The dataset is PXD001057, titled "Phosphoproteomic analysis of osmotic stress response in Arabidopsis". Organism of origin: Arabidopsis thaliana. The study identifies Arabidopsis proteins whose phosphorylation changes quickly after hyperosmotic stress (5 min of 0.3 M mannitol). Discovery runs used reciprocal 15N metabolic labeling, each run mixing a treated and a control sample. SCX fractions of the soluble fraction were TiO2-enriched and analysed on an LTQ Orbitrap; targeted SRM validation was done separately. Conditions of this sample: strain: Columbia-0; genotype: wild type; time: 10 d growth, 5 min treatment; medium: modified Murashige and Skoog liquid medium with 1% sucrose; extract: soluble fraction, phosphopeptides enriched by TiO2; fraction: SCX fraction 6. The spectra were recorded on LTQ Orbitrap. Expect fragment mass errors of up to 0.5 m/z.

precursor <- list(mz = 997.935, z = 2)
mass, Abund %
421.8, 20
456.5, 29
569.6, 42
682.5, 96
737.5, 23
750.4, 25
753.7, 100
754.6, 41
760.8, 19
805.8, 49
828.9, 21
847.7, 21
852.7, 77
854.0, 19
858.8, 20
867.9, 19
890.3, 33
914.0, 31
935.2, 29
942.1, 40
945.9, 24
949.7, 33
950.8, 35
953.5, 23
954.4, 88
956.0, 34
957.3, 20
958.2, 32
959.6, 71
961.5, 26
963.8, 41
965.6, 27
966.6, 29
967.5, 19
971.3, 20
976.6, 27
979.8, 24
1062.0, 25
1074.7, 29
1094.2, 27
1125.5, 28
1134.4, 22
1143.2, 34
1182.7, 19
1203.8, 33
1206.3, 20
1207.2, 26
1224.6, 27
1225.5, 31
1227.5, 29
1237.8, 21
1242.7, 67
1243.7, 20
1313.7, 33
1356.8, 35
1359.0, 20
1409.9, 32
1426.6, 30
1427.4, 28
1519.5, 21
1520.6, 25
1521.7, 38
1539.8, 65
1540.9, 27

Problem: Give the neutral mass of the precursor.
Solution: Subtract 1.00728 from the m/z and multiply the result by 2: 1993.855 Da.

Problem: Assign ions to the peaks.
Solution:
y6	569.6
y7	682.5
y8	753.7
y9	852.7
y10	965.6
y13	1356.8
y14^2	760.8
y17^2	890.3
b11	1242.7
b12	1313.7
b14	1539.8
b7-H2O	750.4
b10-H2O	1125.5
b11-H2O	1224.6
y8 isotope	754.6
b11 isotope	1243.7
b14 isotope	1540.9

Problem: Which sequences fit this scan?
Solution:
1) DTSGDYEDM[+15.9949]LVALLGHGDA (secure)

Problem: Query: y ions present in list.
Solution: y6, y7, y8, y9, y10, y13, y14 and y17.

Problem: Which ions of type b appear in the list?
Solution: b11, b12 and b14.

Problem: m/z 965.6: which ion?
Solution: The peak at m/z 965.6 belongs to y10, i.e. the last 10 residues (LVALLGHGDA), charge 1+.